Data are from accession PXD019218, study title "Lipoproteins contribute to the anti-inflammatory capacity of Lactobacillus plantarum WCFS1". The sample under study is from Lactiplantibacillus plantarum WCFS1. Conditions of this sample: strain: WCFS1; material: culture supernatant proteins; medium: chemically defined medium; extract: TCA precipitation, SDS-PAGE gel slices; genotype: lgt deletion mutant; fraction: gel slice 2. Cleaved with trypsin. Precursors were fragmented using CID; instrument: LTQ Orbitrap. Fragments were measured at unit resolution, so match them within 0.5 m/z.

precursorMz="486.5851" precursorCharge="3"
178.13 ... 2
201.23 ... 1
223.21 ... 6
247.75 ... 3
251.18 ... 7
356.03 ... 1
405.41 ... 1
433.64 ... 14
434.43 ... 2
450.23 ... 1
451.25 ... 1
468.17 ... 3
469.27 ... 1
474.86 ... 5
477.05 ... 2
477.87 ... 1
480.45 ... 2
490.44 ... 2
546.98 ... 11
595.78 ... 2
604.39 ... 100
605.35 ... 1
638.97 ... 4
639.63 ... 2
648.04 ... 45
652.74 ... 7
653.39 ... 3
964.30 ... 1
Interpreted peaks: a2 223.21; y3²⁺ 247.75; b2 251.18; y7²⁺ 433.64; y8²⁺ 490.44; y9²⁺ 546.98; y10²⁺ 604.39; y11-H2O²⁺ 638.97; y11²⁺ 648.04
Peptide call: YSN(deam)LIGVTDYRR - 0.95
Molecular formula: C64H100N18O21 | Monoisotopic mass: 1456.7310 Da | Precursor mass error: +1.7 ppm | Share of listed intensity explained: 82% | Backbone bonds with an ion: 6 of 11 | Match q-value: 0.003 | Observed mass: 1456.733 Da